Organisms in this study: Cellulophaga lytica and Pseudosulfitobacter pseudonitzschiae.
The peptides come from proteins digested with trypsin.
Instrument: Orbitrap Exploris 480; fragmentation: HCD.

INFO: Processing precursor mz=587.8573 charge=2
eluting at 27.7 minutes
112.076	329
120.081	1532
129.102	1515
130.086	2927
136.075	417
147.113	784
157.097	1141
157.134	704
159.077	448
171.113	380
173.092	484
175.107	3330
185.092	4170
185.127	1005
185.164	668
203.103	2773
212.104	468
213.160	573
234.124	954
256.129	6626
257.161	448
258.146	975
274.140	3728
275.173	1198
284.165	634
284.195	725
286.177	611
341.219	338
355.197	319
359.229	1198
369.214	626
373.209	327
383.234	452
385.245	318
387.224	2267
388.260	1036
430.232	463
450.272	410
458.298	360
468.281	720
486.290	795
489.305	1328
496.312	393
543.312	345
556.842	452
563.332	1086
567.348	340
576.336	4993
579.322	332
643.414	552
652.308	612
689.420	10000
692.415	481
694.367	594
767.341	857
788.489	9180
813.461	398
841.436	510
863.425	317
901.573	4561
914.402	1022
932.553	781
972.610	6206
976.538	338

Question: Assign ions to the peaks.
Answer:
689.42 → y6
788.49 → y7
256.13 → b3-H2O
972.61 → y9
576.34 → y5
901.57 → y8
185.09 → b2-H2O
274.14 → b3
175.11 → a2
130.09 → y1-NH3
203.10 → b2
387.22 → b4
129.10 → y1-H2O
489.31 → y4
275.17 → y2
359.23 → a4
388.26 → y3
185.13 → int(AL)
258.15 → y2-NH3
486.29 → b5
147.11 → y1
284.20 → int(ALV)
468.28 → b5-H2O
157.13 → int(AL-CO)
185.16 → int(LV-CO)
369.21 → b4-H2O
286.18 → int(TAL)
213.16 → int(LV)
173.09 → int(TA)
430.23 → int(STLQ)
257.16 → y2-H2O
458.30 → a5
385.25 → int(TALV)

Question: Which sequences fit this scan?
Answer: TTALVISTLQK
Estimated probability: 99%

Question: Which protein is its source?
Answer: DEAD/DEAH box helicase domain protein (Celly_2930, F0RC83, Cellulophaga lytica), residues 50 to 60.

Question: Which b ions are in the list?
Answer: b2, b3, b4 and b5.

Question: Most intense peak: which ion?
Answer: m/z 689.420 represents y6, namely the last 6 residues (ISTLQK), charge 1+.